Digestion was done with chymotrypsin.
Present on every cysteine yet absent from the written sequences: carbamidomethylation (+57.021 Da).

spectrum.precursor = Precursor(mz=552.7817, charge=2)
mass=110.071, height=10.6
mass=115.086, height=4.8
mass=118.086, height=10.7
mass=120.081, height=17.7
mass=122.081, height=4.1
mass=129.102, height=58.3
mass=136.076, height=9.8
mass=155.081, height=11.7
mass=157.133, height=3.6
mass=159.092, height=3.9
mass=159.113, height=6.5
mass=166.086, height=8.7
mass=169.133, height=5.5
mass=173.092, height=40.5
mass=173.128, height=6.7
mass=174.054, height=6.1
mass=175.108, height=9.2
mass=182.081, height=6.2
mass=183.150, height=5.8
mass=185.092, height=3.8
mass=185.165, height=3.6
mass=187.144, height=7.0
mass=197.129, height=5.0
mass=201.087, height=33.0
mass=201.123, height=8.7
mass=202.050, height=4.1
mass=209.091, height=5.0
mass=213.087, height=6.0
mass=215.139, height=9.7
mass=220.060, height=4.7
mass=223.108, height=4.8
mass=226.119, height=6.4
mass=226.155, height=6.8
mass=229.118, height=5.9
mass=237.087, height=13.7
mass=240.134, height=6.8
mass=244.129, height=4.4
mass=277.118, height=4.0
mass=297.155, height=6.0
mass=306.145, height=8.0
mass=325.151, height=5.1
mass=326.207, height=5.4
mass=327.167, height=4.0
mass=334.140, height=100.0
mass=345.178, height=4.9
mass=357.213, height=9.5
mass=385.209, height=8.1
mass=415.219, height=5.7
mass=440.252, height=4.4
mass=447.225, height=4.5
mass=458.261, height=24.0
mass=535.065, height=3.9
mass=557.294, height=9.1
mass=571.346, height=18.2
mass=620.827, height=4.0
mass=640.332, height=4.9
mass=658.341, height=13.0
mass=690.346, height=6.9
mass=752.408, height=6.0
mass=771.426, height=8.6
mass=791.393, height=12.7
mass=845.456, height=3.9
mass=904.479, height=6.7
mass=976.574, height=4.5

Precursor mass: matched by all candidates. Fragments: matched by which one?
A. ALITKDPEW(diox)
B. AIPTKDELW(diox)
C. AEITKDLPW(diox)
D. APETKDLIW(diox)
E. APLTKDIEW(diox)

The answer is C. How many b and y ions match? 1 for A, 1 for B, 10 for C, 1 for D and 1 for E.

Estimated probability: 90%
Fragment matches:
- 159.092: W immonium
- 173.092: a2
- 201.087: b2
- 237.087: y1
- 327.167: internal TKD-H2O
- 334.140: y2
- 345.178: internal TKD
- 357.213: internal KDL
- 415.219: b4
- 447.225: y3
- 458.261: internal ITKD
- 640.332: b6-H2O
- 658.341: b6
- 690.346: y5
- 771.426: b7
- 791.393: y6
- 904.479: y7